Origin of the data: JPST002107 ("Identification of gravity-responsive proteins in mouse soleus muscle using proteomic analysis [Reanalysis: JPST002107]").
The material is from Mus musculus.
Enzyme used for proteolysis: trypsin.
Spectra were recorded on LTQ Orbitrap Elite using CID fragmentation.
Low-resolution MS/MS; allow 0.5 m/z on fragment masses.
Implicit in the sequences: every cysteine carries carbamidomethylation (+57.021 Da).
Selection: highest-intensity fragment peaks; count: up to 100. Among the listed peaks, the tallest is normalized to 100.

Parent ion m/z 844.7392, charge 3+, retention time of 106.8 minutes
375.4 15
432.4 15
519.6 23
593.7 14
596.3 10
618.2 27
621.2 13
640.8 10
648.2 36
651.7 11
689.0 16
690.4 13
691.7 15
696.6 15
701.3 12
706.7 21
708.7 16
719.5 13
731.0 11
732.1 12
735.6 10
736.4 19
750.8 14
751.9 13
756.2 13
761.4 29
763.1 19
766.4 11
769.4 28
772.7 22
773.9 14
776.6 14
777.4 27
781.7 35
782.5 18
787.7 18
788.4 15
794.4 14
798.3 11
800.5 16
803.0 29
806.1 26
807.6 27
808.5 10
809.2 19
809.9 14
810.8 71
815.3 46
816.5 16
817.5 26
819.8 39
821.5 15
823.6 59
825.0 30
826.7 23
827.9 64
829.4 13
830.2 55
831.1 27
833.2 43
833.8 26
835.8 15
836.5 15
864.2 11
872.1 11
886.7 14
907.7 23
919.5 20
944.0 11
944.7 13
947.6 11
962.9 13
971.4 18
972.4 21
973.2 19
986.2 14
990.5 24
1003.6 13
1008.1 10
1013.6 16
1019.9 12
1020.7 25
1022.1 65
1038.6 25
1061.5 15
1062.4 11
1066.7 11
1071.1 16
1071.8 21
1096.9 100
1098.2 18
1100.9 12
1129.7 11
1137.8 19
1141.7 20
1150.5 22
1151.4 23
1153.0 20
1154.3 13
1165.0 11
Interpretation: (carb)-SSMKTLAYLFSGAAAAAEAESGGGGGK
Assignment confidence: 85%
Runners-up: -
Modified residues: carbamylation on the N-terminus
Molecular formula: C107H170N30O39S
Theoretical neutral mass: 2531.1962 Da
Error: -0.2 ppm
Bond coverage: 8 of 26
Species: Mus musculus
Stretches of unproven order: S1-L9, F10-A14, A17-E18, E20-S21, G23-K27
Assigned peaks:
648.2: y8
807.6: b16++
1038.6: b9
990.5: y12
907.7: b18++
919.5: y11
736.4: b14++
432.4: y6
375.4: y5
1061.5: y13
719.5: y9
1062.4: y13 isotope